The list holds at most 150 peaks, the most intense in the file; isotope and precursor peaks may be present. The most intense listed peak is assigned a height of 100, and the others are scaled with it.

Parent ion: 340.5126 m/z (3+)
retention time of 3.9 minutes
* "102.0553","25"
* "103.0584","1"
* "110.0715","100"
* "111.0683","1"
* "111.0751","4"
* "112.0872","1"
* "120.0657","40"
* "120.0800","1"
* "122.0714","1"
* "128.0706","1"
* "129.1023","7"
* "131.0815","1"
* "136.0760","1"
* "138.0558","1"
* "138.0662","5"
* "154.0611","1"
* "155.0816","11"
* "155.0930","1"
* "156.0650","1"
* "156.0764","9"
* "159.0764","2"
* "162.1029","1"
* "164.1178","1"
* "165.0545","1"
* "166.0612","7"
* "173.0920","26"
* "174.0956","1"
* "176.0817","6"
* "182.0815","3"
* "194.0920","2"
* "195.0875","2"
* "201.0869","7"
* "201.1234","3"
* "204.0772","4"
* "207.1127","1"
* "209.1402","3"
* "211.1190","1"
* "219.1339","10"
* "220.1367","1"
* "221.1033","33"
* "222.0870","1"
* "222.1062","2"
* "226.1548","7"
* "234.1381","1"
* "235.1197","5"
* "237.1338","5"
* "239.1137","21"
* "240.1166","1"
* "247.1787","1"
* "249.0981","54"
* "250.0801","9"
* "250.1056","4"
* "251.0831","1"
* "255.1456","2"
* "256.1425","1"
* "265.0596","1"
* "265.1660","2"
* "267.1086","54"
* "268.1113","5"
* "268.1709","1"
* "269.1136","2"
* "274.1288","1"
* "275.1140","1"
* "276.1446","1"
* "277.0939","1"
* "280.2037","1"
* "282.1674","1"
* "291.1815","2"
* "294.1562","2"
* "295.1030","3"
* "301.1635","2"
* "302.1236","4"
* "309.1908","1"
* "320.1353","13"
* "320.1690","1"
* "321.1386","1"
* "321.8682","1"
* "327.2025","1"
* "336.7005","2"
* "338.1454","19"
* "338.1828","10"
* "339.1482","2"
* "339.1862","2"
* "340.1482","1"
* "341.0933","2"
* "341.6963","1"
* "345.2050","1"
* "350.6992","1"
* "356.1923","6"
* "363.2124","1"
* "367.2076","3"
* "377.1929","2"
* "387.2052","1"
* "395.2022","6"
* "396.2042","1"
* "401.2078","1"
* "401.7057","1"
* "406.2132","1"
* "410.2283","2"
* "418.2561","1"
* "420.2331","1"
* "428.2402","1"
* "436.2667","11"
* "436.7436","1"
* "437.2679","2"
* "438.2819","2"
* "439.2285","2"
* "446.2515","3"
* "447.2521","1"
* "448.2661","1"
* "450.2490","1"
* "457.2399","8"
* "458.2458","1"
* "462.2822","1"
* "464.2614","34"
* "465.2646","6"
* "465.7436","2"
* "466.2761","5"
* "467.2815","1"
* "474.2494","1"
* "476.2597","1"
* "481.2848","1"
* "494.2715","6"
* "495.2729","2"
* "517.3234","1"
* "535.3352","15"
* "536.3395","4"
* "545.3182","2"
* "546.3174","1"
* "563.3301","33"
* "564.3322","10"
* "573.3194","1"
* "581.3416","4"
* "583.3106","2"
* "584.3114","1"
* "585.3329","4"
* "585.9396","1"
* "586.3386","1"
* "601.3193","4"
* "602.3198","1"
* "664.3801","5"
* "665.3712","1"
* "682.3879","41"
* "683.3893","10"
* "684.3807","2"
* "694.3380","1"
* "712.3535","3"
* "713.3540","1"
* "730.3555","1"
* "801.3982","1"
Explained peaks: y1 = 120.0657; y2 = 219.1339; y3 = 356.1923; y4 = 457.2399; y5 = 585.3329; y6 = 682.3879; y7 2+ = 410.2283; b2 = 201.0869; b3 = 338.1454; b7 = 801.3982; b7 2+ = 401.2078; y1-H2O = 102.0553; y2-H2O = 201.1234; y3-H2O = 338.1828; y4-H2O = 439.2285; y6-H2O = 664.3801; y8-H2O 2+ = 465.7436; b3-H2O = 320.1353; a2 = 173.0920; internal HV-CO = 209.1402; internal TH-CO = 211.1190; internal TH-H2O = 221.1033; internal PK = 226.1548; internal HP = 235.1197; internal HV = 237.1338; internal TH = 239.1137; internal EH-H2O = 249.0981; internal EH = 267.1086; internal PKT-H2O = 309.1908; internal PKT = 327.2025; internal HPK = 363.2124; internal KTH = 367.2076; internal HPKT = 464.2614; internal KTHV = 466.2761; internal PKTHV = 563.3301; H immonium = 110.0715; y1-H2O M+1 = 103.0584; H immonium M+1 = 111.0751; a2 M+1 = 174.0956; y2 M+1 = 220.1367; internal TH-H2O M+1 = 222.1062; internal TH M+1 = 240.1166; internal EH M+1 = 268.1113; internal EH M+2 = 269.1136; b3-H2O M+1 = 321.1386; b3 M+1 = 339.1482; y3-H2O M+1 = 339.1862; b3 M+2 = 340.1482; y4 M+1 = 458.2458; internal HPKT M+1 = 465.2646; internal KTHV M+1 = 467.2815; internal PKTHV M+1 = 564.3322; y5 M+1 = 586.3386; y6 M+1 = 683.3893
Peptide: AEHPKTHVT [0.99]
Formula: C44H70N14O14; Calculated monoisotopic mass: 1018.5196 Da; Precursor error: -3.5 ppm; Intensity explained: 76%; Stretches of unproven order: A1-E2

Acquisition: Taxonomy: Homo sapiens. Fragmentation method: HCD.